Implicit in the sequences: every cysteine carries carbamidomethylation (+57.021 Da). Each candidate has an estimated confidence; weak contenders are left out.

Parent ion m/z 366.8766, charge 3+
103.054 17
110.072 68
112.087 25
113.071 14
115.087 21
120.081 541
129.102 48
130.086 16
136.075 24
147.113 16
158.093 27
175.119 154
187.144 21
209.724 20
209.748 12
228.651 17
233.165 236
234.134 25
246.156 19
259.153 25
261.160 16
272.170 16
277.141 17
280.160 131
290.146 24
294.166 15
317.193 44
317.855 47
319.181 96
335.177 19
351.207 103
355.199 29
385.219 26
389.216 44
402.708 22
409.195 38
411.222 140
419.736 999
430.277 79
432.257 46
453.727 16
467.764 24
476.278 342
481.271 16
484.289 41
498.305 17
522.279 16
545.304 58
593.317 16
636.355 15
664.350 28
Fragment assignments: 175.119 (y1 +R) | 246.156 (y2 +A) | 317.193 (y3 +A) | 430.277 (y4 +L) | 545.304 (y5 +D) | 351.207 (y6²⁺ +R) | 419.736 (y7²⁺ +H) | 280.160 (y7³⁺) | 476.278 (y8²⁺ +I) | 317.855 (y8³⁺) | 261.160 (b2 +FI) | 335.177 (b5²⁺ +HRD) | 158.093 (y1-NH3) | 411.222 (y7-NH3²⁺) | 467.764 (y8-NH3²⁺) | 233.165 (a2) | 294.166 (int(HR)) | 385.219 (int(RDL)) | 409.195 (int(HRD)) | 522.279 (int(IHRD)) | 110.072 (immonium H) | 112.087 (immonium R-NH3) | 120.081 (immonium F)
Peptide call: FIHRDLAAR [50%]; else FLHRDLAAR [50%]
These differ only by I and L, which have the same mass.
Observed mass: 1097.608 Da

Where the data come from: Biological source: Homo sapiens. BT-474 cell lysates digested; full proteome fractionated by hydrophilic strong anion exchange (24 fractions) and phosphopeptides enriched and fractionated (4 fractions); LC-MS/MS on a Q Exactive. Recorded for this sample: material: cultured breast cancer cells. For these spectra the fragmentation method was HCD.